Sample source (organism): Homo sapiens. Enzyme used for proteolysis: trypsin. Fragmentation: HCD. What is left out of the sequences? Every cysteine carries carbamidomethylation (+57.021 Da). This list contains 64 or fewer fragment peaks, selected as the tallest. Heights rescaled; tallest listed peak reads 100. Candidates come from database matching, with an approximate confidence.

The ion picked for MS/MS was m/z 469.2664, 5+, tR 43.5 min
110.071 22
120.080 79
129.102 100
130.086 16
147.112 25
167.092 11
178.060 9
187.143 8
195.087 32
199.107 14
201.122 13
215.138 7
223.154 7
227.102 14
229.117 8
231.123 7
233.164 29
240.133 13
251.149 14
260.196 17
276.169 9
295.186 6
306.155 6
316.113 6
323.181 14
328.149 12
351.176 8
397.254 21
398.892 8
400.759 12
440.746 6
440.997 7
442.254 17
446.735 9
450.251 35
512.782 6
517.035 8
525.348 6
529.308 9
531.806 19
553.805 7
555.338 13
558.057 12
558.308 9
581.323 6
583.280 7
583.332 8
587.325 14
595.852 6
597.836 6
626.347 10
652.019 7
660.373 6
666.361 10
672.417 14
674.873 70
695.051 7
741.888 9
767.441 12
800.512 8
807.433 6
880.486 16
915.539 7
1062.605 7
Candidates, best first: {"LFKGHPETLEKFDKFKHLK": 0.99}
Modified residues: none | Calculated mass: 2341.2947 Da | Mass error: +0.4 ppm | Neutral mass: 2341.296 Da | Order taken from the database: L1-K3, G4-H5, P6-E7, T8-L9
Fragment assignments: 147.112: y1 +K, 260.196: y2 +L, 397.254: y3 +H, 525.348: y4 +K, 672.417: y5 +F, 800.512: y6 +K, 400.759: y6(2+), 915.539: y7 +D, 1062.605: y8 +F, 531.806: y8(2+), 595.852: y9(2+) +K, 660.373: y10(2+) +E, 767.441: y12(2+) +TL, 880.486: y14(2+) +PE, 587.325: y14(3+), 652.019: y16(3+) +GH, 583.332: b5, 129.102: y1-H2O, 130.086: y1-NH3, 446.735: b8-H2O(2+), 233.164: a2, 555.338: a5, 323.181: int. KGH, 328.149: int. PET, 110.071: Imm-H, 120.080: Imm-F